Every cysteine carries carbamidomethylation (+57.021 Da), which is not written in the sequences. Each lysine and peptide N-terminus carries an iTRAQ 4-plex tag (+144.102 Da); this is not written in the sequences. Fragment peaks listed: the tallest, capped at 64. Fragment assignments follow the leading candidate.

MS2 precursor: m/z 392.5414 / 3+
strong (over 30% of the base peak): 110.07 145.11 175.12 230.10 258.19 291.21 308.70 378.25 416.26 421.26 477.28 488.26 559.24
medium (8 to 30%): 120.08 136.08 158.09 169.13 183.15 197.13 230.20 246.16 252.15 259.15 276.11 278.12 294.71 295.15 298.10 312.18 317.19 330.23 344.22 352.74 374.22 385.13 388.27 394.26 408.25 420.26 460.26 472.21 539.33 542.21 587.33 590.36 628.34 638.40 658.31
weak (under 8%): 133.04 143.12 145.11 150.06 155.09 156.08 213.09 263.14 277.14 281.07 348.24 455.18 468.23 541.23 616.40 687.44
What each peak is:
  110.07 imm(H)
  133.04 imm(C(cam))
  136.08 imm(Y)
  145.11 tag ion
  158.09 y1-NH3
  175.12 y1
  230.20 a1
  258.19 b1
  295.15 y2-NH3
  312.18 y2
  385.13 internal-SCH
  421.26 b2
  455.18 y3-NH3
  472.21 y3
  541.23 y4-H2O
  542.21 y4-NH3
  559.24 y4
  658.31 y5
Top hit: LYPVSCHR (prob. 99%)
Molecular formula: C49[13C]3H82N15[15N]O13S | Error: -1.3 ppm | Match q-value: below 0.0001 | Protein: Lactadherin (Mfge8, P21956) | Taxon: Mus musculus | Precursor neutral mass: 1174.602 Da | Order not fixed by the main ion series: none

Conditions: Taxonomy: Mus musculus. Recorded for this sample: material: sperm; itraq mix: Cmtm4 knockout and wild type. The protease used was trypsin. Instrument = Q Exactive.